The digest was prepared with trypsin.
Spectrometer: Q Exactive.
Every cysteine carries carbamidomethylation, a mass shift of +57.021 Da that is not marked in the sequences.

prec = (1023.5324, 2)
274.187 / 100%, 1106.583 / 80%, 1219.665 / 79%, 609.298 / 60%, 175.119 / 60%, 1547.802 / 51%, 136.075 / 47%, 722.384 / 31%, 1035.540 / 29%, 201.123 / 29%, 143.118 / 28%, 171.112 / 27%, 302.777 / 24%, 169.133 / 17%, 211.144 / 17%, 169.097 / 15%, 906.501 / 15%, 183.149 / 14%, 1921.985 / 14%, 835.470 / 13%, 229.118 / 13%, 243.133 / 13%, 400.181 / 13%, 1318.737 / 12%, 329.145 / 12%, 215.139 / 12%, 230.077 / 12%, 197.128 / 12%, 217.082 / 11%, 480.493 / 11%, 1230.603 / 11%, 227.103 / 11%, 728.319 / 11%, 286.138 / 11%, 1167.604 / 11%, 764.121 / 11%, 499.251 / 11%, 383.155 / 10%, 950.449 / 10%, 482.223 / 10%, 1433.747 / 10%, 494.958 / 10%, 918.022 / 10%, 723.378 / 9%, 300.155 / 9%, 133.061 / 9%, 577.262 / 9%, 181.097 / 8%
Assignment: AVDNVNN[Deamidated]VIAEAIIGYDVR (90%); or AVDNVN[Deamidated]NVIAEAIIGYDVR (10%)
These differ only in where the modification sits.
Modified residues: deamidation on N7
Molecular formula: C89H144N24O31
Precursor mass error: +3.6 ppm
Explained intensity: 70%
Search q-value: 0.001
Stretches of unproven order: A1-V2, G15-D17
Identified fragments for the first candidate:
- 136.075: imm. Y
- 143.118: a2
- 171.112: b2
- 175.119: y1
- 230.077: internal DN
- 274.187: y2
- 286.138: b3
- 329.145: internal VDN
- 383.155: b4-NH3
- 400.181: b4
- 482.223: b5-NH3
- 499.251: b5
- 609.298: y5
- 722.384: y6
- 728.319: b7
- 835.470: y7
- 906.501: y8
- 1035.540: y9
- 1106.583: y10
- 1219.665: y11
- 1318.737: y12
- 1433.747: y13
- 1547.802: y14